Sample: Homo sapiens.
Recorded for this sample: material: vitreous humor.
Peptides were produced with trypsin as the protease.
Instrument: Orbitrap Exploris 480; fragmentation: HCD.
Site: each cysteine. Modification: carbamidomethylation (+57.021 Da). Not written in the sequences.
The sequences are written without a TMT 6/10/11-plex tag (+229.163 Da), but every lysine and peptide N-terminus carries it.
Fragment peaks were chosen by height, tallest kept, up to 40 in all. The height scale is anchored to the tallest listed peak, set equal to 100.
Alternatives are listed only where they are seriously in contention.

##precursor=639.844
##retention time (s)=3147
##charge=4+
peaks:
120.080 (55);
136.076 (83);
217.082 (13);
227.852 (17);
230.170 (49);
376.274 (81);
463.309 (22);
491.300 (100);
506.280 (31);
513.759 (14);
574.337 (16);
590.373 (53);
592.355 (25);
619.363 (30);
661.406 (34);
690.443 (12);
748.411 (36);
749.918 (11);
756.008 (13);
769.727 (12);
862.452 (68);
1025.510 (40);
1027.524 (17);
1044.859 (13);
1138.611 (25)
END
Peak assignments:
y1 +K	376.27
y2 +N[Deamidated]	491.30
y3 +V	590.37
y4 +A	661.41
b2 +EF	506.28
b3 +L	619.36
b4 +E	748.41
b5 +N	862.45
b6 +Y	1025.51
internal TD	217.08
imm(F)	120.08
imm(Y)	136.08
intact tag	230.17
Likeliest peptide: EFLENYLLTDEGLEAVN[Deamidated]K
Assignment confidence: high
Formula: C110[13C]8H184N22[15N]2O38 | Calculated mass: 2555.3412 Da | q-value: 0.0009 | Source protein: Maltose/maltodextrin-binding periplasmic protein (malE, P0AEX9) | Position in protein: 304-321 | Taxon: Escherichia coli | Stretches of unproven order: E1-F2, L7-E14